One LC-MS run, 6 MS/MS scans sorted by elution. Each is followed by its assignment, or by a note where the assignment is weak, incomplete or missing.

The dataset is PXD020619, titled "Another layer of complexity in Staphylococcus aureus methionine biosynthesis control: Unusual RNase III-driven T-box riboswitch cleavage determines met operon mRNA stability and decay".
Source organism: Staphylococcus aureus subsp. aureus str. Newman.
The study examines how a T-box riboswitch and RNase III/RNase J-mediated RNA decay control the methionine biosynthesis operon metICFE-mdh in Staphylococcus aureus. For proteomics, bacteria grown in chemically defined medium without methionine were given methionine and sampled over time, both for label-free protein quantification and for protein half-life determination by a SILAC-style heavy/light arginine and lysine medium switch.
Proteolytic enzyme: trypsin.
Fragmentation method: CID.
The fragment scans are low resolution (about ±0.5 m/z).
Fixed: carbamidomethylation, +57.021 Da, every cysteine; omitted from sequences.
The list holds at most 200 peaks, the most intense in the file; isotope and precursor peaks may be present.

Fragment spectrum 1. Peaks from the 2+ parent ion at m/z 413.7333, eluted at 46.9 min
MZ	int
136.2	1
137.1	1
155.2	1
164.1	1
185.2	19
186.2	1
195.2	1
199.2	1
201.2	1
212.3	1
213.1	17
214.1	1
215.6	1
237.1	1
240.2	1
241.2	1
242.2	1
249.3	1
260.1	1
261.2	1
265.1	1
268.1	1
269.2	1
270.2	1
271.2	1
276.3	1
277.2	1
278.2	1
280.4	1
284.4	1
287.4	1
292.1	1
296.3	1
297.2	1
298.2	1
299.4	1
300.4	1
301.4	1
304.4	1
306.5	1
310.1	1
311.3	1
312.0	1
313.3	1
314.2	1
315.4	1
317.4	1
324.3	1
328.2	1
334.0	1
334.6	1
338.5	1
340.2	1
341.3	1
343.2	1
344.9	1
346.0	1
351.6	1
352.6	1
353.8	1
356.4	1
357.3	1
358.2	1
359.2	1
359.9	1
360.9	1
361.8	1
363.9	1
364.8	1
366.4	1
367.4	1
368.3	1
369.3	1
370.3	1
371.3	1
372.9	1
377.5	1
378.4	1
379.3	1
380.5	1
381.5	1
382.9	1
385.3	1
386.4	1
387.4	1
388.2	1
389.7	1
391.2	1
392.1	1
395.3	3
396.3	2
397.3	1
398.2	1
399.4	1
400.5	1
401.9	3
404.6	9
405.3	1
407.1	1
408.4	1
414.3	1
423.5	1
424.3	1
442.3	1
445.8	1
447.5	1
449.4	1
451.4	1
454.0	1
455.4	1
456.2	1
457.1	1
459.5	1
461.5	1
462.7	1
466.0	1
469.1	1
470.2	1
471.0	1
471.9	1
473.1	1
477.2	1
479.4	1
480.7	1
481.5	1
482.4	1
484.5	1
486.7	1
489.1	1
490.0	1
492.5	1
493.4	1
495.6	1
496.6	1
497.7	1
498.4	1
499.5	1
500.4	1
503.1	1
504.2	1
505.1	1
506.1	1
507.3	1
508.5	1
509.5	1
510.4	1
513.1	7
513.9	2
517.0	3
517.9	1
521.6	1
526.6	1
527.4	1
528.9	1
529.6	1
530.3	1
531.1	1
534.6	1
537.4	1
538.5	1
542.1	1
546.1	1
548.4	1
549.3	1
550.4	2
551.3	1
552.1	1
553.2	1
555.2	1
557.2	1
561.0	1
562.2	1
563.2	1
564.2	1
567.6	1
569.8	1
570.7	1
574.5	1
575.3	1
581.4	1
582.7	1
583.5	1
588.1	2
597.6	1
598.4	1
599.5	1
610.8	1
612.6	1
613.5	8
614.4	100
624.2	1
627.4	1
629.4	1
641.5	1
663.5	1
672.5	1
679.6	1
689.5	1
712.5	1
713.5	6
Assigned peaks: 614.4 y6, 713.5 y7, 213.1 b2, 185.2 a2, 404.6 precursor-H2O^2+
Call: IVGDVMGK[+8.0142] 0.65

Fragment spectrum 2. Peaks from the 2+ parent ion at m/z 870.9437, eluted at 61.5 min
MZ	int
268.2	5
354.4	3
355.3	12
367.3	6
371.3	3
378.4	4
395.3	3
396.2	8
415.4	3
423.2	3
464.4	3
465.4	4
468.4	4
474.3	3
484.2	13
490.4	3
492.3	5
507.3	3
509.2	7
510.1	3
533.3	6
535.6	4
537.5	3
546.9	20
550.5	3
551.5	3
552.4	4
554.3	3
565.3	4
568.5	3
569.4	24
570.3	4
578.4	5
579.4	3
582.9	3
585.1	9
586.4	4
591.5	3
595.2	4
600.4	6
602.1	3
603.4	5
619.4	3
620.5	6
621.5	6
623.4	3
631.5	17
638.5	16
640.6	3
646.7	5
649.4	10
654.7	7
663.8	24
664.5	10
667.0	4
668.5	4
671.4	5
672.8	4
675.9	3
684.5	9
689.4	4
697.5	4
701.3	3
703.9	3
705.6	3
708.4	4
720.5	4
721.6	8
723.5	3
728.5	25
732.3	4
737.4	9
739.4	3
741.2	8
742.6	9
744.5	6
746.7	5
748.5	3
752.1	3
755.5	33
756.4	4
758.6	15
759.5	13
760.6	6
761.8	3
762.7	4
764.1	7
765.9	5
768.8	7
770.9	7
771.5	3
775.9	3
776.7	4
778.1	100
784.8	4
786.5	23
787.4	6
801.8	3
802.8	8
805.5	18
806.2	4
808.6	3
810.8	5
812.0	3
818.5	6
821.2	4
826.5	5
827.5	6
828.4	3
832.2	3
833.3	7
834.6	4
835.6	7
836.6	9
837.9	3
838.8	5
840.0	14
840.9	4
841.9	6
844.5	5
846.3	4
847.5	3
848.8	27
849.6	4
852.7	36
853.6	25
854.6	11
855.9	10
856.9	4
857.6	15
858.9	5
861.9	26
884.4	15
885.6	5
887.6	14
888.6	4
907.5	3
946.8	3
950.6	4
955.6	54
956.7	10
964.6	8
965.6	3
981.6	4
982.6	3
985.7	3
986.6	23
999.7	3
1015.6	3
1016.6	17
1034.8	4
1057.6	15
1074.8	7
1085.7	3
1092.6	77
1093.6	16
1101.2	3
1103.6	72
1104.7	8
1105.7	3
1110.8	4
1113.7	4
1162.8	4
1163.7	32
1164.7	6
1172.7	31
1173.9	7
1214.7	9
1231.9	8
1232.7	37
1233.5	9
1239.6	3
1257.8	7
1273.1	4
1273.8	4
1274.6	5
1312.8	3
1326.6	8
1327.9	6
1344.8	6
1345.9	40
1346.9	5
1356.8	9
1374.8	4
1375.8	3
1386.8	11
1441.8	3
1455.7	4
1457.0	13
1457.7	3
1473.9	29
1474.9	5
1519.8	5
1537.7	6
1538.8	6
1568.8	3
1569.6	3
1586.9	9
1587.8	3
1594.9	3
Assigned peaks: 355.3 y3, 631.5 y5, 759.5 y6, 887.6 y7, 1016.6 y8, 1103.6 y9, 1232.7 y10, 1345.9 y11, 1473.9 y12, 805.5 y13^2+, 396.2 b3, 638.5 b5, 854.6 b7, 1257.8 b10, 1386.8 b11, 1586.9 b13, 742.6 y6-NH3, 1214.7 y10-H2O, 378.4 b3-H2O, 620.5 b5-H2O, 621.5 b5-NH3, 708.4 b6-NH3, 836.6 b7-H2O, 964.6 b8-H2O, 1092.6 b9-H2O, 697.5 a6, 728.5 y12-H2O^2+ or b12-H2O^2+, 737.4 y12^2+ or b12^2+, 861.9 precursor-H2O^2+, 760.6 y6 iso1, 888.6 y7 iso1, 1104.7 y9 iso1, 1346.9 y11 iso1, 1474.9 y12 iso1, 1587.8 b13 iso1
Call: MK[+8.0142]QLESEQQFESLK[+8.0142] 0.99
Formula: C62[13C]12H121N15[15N]4O26S | Monoisotopic mass: 1739.8735 Da | Precursor error: -0.4 ppm

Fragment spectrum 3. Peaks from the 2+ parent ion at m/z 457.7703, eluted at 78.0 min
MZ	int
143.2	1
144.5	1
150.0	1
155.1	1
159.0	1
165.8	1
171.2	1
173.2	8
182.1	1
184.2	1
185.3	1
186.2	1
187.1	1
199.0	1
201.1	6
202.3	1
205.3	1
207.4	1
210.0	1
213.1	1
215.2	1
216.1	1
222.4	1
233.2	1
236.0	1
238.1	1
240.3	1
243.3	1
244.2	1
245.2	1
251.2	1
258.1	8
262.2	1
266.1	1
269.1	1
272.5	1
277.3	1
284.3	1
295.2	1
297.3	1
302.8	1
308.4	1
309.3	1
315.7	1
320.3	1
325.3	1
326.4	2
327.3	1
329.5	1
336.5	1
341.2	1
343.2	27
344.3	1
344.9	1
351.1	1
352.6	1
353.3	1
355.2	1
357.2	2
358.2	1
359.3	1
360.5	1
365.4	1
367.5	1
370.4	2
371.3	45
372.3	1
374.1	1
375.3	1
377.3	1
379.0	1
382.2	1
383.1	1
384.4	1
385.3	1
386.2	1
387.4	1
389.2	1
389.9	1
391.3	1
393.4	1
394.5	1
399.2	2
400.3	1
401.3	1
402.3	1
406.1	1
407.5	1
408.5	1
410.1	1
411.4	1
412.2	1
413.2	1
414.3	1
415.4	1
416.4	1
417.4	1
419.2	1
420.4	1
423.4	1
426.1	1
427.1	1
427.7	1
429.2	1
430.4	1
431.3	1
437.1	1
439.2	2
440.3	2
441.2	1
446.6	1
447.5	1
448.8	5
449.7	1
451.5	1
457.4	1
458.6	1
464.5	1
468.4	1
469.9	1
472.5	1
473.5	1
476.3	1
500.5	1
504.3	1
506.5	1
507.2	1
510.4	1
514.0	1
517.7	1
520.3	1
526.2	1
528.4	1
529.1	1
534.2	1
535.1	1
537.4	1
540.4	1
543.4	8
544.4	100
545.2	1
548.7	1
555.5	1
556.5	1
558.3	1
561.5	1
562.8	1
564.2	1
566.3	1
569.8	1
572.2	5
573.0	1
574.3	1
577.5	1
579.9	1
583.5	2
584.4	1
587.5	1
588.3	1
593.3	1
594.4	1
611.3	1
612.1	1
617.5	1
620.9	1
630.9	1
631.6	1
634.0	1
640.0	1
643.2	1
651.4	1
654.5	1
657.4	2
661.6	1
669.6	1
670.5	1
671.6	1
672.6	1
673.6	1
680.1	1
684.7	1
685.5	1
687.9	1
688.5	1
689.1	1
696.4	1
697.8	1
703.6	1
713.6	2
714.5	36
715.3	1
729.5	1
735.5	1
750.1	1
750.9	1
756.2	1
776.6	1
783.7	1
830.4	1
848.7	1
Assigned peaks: 544.4 y4, 714.5 y6, 201.1 b2, 258.1 b3, 371.3 b4, 173.2 a2, 343.2 a4, 448.8 precursor-H2O^2+, 372.3 b4 iso1, 545.2 y4 iso1
Call: SLGIPYVR[+10.0083] 0.70

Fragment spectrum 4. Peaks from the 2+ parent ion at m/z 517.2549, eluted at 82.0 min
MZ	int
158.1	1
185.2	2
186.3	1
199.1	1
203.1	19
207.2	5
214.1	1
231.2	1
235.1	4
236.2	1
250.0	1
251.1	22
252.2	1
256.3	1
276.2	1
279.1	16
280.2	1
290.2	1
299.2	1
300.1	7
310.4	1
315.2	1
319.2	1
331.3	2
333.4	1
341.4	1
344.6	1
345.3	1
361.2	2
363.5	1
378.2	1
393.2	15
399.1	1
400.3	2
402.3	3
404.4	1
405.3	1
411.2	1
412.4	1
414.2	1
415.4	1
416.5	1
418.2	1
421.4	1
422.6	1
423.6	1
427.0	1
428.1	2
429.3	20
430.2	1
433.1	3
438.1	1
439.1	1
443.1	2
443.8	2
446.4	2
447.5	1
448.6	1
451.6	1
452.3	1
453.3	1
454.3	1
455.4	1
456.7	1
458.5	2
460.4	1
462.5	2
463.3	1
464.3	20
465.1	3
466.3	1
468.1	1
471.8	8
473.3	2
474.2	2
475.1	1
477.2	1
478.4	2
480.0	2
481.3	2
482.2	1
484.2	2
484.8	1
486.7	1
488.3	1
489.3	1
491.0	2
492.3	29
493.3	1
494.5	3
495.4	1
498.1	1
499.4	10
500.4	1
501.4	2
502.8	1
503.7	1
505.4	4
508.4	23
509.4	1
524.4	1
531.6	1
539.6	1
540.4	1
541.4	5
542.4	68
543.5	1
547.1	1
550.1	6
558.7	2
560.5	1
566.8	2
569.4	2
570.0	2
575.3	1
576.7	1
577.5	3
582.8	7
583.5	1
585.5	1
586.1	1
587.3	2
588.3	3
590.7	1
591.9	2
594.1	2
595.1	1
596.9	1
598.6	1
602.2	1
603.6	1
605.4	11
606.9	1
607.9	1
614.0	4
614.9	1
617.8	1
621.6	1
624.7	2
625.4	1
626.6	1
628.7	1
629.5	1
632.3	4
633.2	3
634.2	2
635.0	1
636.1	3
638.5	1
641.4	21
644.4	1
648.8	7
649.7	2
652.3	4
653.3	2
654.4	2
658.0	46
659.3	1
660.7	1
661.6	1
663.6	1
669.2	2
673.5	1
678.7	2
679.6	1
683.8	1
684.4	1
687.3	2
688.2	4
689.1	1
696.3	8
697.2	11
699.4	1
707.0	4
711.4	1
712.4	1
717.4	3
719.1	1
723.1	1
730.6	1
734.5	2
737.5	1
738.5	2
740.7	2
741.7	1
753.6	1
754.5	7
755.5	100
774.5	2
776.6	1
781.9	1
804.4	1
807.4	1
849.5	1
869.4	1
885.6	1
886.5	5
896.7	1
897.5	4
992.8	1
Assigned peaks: 185.2 y1, 300.1 y2, 429.3 y3, 542.4 y4, 641.4 y5, 755.5 y6, 886.5 y7, 443.8 y7^2+, 279.1 b2, 393.2 b3, 492.3 b4, 605.4 b5, 734.5 b6, 738.5 y6-NH3, 474.2 b4-H2O, 588.3 b5-NH3, 717.4 b6-NH3, 251.1 a2, 464.3 a4, 508.4 precursor-H2O^2+, 430.2 y3 iso1, 493.3 b4 iso1, 543.5 y4 iso1
Call: FMNVLEDR[+10.0083] 0.99
Formula: C38[13C]6H70N8[15N]4O14S | Monoisotopic mass: 1032.4938 Da | Precursor error: +1.4 ppm

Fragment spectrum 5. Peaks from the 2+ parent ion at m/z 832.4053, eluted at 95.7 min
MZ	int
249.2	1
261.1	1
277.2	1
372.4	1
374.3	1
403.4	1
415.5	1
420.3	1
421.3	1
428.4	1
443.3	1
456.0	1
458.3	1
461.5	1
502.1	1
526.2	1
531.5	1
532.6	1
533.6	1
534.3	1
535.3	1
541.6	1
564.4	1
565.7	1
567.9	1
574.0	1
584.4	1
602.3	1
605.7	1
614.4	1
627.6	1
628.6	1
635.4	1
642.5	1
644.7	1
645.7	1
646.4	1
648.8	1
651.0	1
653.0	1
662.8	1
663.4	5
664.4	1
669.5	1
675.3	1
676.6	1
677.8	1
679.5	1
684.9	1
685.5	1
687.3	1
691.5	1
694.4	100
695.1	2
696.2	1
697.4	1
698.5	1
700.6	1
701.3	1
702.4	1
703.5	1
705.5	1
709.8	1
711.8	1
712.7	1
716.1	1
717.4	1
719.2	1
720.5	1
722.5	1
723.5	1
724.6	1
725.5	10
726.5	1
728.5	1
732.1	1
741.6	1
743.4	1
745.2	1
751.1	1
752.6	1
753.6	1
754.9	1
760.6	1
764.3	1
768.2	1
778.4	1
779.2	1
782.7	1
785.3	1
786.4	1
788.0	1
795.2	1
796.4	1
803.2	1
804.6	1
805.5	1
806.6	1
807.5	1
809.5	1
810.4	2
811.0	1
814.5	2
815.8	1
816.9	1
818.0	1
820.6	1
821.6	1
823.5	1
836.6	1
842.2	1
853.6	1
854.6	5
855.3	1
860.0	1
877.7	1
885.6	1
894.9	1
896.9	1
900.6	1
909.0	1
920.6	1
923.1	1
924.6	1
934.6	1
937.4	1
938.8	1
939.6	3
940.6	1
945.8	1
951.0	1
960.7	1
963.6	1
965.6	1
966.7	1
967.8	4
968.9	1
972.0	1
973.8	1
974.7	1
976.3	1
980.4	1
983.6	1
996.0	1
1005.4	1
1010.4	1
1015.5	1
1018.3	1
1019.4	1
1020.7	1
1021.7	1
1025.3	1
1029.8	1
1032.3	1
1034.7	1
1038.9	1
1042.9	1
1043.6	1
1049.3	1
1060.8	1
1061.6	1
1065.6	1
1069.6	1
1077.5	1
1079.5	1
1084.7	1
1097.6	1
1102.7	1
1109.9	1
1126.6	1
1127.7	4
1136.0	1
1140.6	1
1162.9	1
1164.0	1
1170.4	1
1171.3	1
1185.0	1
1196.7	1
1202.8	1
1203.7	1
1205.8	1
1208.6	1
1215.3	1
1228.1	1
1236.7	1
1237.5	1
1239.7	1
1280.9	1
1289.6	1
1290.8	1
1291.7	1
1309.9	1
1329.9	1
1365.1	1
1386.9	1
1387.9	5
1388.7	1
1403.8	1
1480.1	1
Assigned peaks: 725.5 y7, 854.6 y8, 967.8 y9, 1127.7 y10, 1387.9 y12, 694.4 y12^2+, 810.4 b6, 939.6 b7, 726.5 y7 iso1, 940.6 b7 iso1, 968.9 y9 iso1
Call: YIPYCIEPSLGADR[+10.0083] 0.90
Formula: C68[13C]6H112N14[15N]4O23S | Monoisotopic mass: 1662.7951 Da | Precursor error: +0.6 ppm

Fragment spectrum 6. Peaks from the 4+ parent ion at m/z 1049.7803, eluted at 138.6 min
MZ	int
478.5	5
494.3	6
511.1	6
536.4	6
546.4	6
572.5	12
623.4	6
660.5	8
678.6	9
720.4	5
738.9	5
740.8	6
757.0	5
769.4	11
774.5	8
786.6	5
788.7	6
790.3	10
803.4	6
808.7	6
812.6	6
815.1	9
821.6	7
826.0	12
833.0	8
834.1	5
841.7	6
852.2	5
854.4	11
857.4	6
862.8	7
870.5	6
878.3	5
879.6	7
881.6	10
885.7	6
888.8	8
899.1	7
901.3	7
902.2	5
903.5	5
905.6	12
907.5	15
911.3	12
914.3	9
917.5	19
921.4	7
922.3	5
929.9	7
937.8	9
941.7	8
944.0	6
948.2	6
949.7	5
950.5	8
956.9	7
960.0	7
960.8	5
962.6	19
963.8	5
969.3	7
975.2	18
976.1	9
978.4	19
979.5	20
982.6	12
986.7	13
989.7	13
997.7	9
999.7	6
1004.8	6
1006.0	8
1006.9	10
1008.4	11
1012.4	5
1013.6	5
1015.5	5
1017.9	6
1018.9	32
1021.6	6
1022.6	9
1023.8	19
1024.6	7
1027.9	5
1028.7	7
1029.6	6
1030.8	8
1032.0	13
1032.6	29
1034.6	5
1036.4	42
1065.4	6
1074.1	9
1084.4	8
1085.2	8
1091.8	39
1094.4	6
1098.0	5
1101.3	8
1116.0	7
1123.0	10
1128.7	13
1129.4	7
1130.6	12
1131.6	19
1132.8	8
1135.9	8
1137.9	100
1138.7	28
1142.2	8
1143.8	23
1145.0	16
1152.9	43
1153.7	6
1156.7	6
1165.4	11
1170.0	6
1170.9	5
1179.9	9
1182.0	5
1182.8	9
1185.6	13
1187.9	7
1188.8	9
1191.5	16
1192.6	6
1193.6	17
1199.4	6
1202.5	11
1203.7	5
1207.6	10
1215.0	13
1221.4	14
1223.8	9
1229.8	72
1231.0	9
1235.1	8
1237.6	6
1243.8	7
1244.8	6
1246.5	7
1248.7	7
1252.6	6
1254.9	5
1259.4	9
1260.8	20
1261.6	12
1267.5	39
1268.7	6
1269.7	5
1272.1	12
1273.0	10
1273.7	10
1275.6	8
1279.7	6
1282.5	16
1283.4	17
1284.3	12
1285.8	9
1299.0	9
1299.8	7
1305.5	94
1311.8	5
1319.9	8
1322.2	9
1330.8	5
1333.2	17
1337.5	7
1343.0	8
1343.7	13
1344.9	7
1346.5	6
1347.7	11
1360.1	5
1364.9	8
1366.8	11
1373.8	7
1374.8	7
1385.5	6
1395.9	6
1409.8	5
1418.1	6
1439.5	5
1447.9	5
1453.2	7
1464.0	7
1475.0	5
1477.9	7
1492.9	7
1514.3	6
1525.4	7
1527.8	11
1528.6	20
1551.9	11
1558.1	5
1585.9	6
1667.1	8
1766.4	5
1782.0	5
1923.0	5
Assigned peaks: 1143.8 y10, 572.5 y10^2+, 911.3 y17^2+, 975.2 y18^2+, 1032.6 y19^2+, 1137.9 y21^2+, 1333.2 y24^2+, 1152.9 y31^3+, 1229.8 y33^3+, 978.4 b9, 1091.8 b10, 1923.0 b17, 1018.9 b28^3+, 1188.8 b21^2+ or b11, 1145.0 y10 iso1
Call: VAINIDDAR[+10.0083]IPDNDDFQPIDQAIHLDGAPAYFSNLPVK[+8.0142] 0.98
Formula: C175[13C]12H285N43[15N]6O60 | Monoisotopic mass: 4195.0981 Da | Precursor error: -1.4 ppm